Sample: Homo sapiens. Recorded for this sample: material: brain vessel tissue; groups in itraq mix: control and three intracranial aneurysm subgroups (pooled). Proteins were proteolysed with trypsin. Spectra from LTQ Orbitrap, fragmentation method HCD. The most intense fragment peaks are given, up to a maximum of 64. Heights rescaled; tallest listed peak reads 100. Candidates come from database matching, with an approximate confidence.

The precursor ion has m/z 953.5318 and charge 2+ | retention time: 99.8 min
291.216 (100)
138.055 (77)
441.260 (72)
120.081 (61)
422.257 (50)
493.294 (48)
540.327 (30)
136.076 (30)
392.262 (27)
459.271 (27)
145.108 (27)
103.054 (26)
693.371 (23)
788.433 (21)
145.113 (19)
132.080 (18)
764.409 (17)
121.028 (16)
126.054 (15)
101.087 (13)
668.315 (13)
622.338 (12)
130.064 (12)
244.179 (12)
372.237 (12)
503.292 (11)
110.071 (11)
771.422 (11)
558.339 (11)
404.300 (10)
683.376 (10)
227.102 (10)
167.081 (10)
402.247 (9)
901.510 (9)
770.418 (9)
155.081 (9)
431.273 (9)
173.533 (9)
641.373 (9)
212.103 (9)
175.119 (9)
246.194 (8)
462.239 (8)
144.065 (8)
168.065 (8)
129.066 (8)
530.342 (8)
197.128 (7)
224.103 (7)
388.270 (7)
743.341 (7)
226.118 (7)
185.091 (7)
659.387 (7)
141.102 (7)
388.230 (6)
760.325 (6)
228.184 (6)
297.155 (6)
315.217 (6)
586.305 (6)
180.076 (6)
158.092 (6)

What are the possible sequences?
1) (+144.10)-VAGSVTELIQAAEAMK(+144.10) [0.99]

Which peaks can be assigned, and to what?
- y(1), 291.216
- b(4)-H2O, 441.260
- y(2), 422.257
- y(3), 493.294
- b(5)-H2O, 540.327
- b(4), 459.271
- y(5), 693.371
- b(7), 788.433
- y(6), 764.409
- y(4), 622.338
- b(1), 244.179
- b(3), 372.237
- b(5), 558.339
- b(8), 901.510
- b(7)-H2O, 770.418
- a(4), 431.273
- b(6)-H2O, 641.373
- int AG, 129.066
- a(5), 530.342
- b(6), 659.387
- b(2), 315.217

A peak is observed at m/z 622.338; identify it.
The signal at m/z 622.338 is annotated y(4): the last 4 residues (EAMK), charge 1+.

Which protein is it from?
Talin-1 (TLN1, Q9Y490), residues 2276 to 2291.

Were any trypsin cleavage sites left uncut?
None were missed.